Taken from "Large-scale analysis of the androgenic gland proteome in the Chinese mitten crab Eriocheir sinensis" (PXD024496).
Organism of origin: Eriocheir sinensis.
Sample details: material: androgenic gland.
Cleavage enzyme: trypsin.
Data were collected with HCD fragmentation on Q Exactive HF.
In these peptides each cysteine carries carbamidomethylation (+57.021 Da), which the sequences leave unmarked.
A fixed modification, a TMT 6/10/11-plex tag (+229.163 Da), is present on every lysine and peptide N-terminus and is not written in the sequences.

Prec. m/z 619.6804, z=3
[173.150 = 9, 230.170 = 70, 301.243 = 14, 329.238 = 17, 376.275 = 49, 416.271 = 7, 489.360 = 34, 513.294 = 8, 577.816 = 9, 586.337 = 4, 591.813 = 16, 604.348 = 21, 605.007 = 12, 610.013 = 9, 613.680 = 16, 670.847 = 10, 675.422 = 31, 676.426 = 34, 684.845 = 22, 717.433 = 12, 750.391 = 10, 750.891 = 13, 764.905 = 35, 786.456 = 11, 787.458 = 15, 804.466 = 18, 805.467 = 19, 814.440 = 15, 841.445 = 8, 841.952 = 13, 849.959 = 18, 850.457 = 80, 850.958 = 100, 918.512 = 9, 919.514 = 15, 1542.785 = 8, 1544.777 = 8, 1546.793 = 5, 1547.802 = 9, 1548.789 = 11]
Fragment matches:
y1 +K: 376.28
y2 +L: 489.36
y4 +GE: 675.42
y12^2: 764.91
b1 +V: 329.24
b2 +S: 416.27
b4 +ST: 604.35
b5 +L: 717.43
b6 +S: 804.47
b7 +N: 918.51
b4-H2O: 586.34
b6-H2O: 786.46
a1: 301.24
precursor-H2O^3: 613.68
intact tag: 230.17
b6+i: 805.47
Best candidate: VSSTLSNLEGELK, carrying a sodium ion in place of a proton (+21.982 Da) at an undetermined site
Est. probability: 90%
Lower-ranked matches: none in contention